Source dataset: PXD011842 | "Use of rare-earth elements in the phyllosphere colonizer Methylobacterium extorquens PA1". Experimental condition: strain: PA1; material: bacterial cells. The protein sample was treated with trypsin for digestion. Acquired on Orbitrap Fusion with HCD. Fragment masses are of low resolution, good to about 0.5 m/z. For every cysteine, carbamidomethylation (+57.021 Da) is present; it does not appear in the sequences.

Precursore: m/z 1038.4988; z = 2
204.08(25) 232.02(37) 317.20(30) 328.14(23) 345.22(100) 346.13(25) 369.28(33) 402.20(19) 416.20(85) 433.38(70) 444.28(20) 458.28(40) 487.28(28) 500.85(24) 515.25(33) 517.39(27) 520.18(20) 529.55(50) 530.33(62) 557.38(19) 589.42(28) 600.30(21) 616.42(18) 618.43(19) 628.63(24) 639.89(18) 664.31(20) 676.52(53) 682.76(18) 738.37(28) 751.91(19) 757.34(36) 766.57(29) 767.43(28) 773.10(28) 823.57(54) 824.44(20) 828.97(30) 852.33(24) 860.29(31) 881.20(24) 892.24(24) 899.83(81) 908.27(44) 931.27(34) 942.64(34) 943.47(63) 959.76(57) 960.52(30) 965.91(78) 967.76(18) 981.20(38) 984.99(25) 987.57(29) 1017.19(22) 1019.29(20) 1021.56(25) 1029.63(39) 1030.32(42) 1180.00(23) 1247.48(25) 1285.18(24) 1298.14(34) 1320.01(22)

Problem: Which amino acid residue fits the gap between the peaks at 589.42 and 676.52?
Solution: Observed difference: 87.10. Matching residue: serine (S). Residue mass: 87.03.

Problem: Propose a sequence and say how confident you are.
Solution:
1. CAILAVEGENDDISGVGQTK: 0.99

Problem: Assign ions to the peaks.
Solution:
- a2, 204.08
- b2, 232.02
- a3, 317.20
- b3, 345.22
- y4, 433.38
- b4, 458.28
- b5, 529.55
- y6, 589.42
- a6, 600.30
- b6, 628.63
- y7, 676.52
- b7, 757.34
- b9, 943.47
- p-H2O^2+, 1029.63